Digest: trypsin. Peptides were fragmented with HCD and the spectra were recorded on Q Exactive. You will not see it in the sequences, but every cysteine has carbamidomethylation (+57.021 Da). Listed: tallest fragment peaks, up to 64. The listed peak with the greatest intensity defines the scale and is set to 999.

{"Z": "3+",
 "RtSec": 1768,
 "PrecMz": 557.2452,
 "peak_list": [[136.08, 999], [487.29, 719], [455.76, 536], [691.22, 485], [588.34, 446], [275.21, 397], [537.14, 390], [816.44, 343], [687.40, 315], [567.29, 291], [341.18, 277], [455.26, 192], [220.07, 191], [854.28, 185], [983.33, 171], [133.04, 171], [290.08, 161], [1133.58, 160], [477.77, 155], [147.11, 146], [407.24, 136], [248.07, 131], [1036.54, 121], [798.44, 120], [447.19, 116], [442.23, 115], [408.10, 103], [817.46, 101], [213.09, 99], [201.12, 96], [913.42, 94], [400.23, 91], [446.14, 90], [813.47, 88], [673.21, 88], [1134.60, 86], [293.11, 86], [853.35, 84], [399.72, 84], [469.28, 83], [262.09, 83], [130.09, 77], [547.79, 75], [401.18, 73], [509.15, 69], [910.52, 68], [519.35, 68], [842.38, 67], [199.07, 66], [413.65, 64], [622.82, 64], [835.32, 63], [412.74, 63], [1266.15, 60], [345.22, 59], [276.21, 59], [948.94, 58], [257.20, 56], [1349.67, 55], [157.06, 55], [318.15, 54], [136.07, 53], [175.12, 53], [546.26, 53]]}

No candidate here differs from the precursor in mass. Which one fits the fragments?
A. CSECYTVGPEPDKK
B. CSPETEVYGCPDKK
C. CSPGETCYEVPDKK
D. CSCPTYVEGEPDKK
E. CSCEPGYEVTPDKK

E
Tally of matched b and y ions: 7 for A, 4 for B, 4 for C, 5 for D and 15 for E.

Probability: 0.99
Assigned peaks:
y1	147.11
y2	275.21
y4	487.29
y5	588.34
y6	687.40
y7	816.44
y9	1036.54
y10	1133.58
y10++	567.29
b2	248.07
b3	408.10
b4	537.14
b6	691.22
b7	854.28
b8	983.33
y1-NH3	130.09
y2-H2O	257.20
y4-H2O	469.28
y7-H2O	798.44
y7-H2O++	399.72
y11-H2O++	622.82
b6-H2O	673.21
a1	133.04
a2	220.07
a4	509.15
internal VT	201.12
internal PD	213.09
internal CE-CO	262.09
internal CE	290.08
internal YE	293.11
internal PGY	318.15
internal PDK	341.18
internal TPDK	442.23
internal EPGY	447.19
internal PGYEV	546.26
imm Y	136.08